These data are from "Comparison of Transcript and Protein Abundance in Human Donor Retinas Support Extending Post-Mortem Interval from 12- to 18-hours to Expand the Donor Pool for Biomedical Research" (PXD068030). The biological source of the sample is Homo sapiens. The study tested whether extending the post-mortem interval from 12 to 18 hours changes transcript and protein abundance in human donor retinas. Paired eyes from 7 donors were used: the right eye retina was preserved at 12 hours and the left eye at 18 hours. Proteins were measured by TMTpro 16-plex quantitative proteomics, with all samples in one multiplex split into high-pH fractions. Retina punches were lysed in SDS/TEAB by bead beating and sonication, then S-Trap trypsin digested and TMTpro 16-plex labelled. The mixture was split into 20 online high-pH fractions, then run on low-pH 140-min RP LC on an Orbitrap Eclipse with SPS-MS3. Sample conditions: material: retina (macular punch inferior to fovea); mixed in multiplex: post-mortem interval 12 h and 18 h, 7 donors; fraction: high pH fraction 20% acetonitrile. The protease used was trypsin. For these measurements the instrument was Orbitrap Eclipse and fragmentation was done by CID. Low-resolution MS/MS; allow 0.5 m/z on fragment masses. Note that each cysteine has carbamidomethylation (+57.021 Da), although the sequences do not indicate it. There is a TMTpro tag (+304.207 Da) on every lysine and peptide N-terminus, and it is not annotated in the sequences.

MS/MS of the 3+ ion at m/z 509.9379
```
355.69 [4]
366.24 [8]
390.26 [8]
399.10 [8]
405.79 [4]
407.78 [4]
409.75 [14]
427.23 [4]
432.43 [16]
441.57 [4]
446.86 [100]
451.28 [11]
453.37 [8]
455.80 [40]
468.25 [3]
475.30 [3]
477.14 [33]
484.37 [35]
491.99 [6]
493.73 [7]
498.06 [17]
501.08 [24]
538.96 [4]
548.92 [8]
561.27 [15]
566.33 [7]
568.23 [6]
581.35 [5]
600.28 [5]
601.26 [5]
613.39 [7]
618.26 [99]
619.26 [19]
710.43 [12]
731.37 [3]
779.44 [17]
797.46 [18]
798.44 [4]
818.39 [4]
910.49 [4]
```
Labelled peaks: y6(2+) 366.24, y7(2+) 409.75, y3 432.43, b5-H2O(2+) 446.86, b5(2+) 455.80, b1 468.25, b6-H2O(2+) 475.30, b6(2+) 484.37, b7(2+) 548.92, y4 561.27, b2 581.35, y5-H2O 600.28, y5-NH3 601.26, b8(2+) 613.39, y5 618.26, y5 13C 619.26, b3 710.43, y6 731.37, b4-H2O 779.44, b4 797.46, b4 13C 798.44, y7 818.39, b5 910.49
Interpretation: YLESLGEEQR
Confidence in the match: 0.99
PTMs: only the fixed ones
Formula: C60[13C]7H107N15[15N]2O23
Mass error: +1.1 ppm
Cleavages seen: 8 of 9
Protein: Nucleobindin-1 (NUCB1, Q02818)
Residues: 190-199
Taxon: Homo sapiens
Neutral mass: 1526.792 Da
Order not shown by the fragments: Q9-R10